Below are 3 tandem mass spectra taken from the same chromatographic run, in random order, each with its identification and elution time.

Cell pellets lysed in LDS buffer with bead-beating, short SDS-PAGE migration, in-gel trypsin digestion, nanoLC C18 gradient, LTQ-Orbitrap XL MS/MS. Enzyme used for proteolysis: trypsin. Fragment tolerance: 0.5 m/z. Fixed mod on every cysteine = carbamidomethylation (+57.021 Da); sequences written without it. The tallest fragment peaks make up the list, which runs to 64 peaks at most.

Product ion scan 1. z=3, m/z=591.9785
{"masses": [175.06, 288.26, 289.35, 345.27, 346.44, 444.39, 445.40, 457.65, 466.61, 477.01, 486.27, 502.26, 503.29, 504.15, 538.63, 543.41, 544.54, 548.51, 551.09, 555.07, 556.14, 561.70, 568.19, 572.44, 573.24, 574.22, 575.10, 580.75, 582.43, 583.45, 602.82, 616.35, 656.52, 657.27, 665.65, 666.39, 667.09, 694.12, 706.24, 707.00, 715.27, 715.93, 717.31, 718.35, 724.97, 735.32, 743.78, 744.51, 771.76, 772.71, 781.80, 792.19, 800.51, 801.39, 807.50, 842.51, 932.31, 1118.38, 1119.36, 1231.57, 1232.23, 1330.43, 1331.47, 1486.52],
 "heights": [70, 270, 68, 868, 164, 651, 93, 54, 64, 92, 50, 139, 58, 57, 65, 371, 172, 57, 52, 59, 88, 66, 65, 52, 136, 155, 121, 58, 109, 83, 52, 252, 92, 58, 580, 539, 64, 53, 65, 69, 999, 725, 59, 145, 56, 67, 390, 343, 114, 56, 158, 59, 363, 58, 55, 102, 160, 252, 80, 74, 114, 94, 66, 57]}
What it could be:
1) SGETEDVTIADIVVGIR: very high, 99%
Assigned peaks: 175.06 (y1); 288.26 (y2); 345.27 (y3); 444.39 (y4); 445.40 (y4 M+1); 486.27 (b5-18); 502.26 (b10^2); 543.41 (y5); 544.54 (y5 M+1); 616.35 (b12^2); 656.52 (y6); 665.65 (b13^2); 715.27 (b14^2); 718.35 (b7); 743.78 (b15^2); 800.51 (b16^2); 842.51 (y8); 1231.57 (b12)
Recorded at 26.0 min

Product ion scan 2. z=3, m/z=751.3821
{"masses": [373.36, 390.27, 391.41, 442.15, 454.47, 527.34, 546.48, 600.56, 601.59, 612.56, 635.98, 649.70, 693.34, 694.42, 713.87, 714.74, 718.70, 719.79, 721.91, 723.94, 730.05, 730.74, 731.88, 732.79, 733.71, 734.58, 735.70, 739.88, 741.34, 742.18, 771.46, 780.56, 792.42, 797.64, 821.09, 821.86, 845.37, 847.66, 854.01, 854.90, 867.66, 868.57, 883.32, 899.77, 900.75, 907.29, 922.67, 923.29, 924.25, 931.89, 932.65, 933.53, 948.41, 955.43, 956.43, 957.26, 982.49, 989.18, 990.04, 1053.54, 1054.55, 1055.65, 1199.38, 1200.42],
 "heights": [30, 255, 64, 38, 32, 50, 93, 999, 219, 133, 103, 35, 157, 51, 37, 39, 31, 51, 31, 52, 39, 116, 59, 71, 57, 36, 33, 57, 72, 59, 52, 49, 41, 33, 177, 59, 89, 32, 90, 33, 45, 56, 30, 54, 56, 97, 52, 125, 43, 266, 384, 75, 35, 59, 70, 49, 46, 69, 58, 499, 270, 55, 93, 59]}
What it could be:
1) KVIISAPSADAPM[+15.9949]YVM[+15.9949]GVNEK: very high, 99%
Assigned peaks: 390.27 (y3); 391.41 (y3 M+1); 454.47 (b4); 527.34 (b11^2); 546.48 (y5); 600.56 (y10^2); 612.56 (b6); 635.98 (y11^2); 693.34 (y6); 694.42 (y6 M+1); 730.74 (b14^2); 780.56 (b15^2); 792.42 (y7); 821.09 (y15^2); 845.37 (b16-18^2 or b16-17^2); 854.01 (b16^2); 867.66 (b9); 923.29 (b18-18^2); 931.89 (b18^2); 955.43 (y8); 982.49 (b10); 989.18 (b19^2); 1053.54 (b11 or b20^2); 1199.38 (y10); 1200.42 (y10 M+1)
Recorded at 14.4 min

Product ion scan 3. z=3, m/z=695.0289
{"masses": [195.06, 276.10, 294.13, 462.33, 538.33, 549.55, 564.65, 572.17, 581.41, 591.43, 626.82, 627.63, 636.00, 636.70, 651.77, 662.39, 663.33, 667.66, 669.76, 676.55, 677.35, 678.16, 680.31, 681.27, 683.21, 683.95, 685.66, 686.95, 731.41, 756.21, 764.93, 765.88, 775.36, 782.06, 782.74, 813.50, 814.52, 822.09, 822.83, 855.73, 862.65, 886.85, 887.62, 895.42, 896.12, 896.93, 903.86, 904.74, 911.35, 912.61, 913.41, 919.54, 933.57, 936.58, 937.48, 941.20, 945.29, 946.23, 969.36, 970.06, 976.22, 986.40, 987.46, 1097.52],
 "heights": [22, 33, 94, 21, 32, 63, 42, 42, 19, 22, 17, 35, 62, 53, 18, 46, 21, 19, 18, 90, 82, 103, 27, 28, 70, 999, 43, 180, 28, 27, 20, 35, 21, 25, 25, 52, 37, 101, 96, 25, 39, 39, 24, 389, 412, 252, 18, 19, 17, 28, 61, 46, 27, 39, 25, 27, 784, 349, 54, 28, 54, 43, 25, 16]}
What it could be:
1) GHVFNEEQRPGTPLFNIK: very high, 99%
Assigned peaks: 195.06 (b2); 276.10 (b3-18); 294.13 (b3); 636.00 (y11^2); 676.55 (b12^2); 683.95 (b6); 731.41 (y6); 764.93 (y13^2); 782.06 (b14^2); 822.09 (y14^2); 895.42 (y15^2); 912.61 (b16^2); 941.20 (b8); 945.29 (y16^2); 986.40 (y9); 987.46 (y9 M+1); 1097.52 (b9)
Recorded at 14.6 min